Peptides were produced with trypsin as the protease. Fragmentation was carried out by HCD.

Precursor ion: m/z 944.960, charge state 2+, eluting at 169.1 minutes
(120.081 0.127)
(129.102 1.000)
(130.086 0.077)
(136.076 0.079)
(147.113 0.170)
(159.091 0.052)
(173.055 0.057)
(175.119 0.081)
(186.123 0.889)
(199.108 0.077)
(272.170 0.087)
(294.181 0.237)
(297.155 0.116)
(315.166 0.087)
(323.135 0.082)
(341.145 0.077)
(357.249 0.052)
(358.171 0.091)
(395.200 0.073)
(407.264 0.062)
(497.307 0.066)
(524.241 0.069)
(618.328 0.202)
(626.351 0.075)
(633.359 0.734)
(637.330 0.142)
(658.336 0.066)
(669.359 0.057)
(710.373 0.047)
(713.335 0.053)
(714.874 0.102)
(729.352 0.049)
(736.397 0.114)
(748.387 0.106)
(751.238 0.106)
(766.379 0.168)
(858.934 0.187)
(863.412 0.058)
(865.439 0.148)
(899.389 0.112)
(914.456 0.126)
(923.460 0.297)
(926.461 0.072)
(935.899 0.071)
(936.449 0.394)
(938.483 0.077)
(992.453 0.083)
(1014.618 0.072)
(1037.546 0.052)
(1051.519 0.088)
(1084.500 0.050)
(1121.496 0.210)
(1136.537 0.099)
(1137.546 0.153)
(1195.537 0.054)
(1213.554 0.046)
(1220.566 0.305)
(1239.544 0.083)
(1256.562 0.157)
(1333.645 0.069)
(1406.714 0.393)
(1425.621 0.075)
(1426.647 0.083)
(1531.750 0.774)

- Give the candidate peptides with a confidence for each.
  (carb)-EGKPTIVEEDDPELFK, near certain

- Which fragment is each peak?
  120.081 [F immonium], 129.102 [y1-H2O], 130.086 [y1-NH3], 147.113 [y1], 173.055 [b1], 186.123 [int GK], 199.108 [int PT], 294.181 [y2], 341.145 [b3-NH3], 358.171 [b3], 407.264 [y3], 633.359 [y5], 669.359 [b6], 748.387 [y6], 766.379 [y13 2+], 858.934 [y15 2+], 863.412 [y7], 936.449 [prec-NH3 2+], 992.453 [y8], 1121.496 [y9], 1220.566 [y10], 1239.544 [b11-NH3], 1256.562 [b11], 1333.645 [y11], 1531.750 [y13]

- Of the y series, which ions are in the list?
  y1, y2, y3, y5, y6, y7, y8, y9, y10, y11, y13 and y15.

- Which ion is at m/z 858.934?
  It is y15 2+ at m/z 858.934: the last 15 residues (GKPTIVEEDDPELFK), charge 2+.

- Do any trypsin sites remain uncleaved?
  Missed cleavages: none.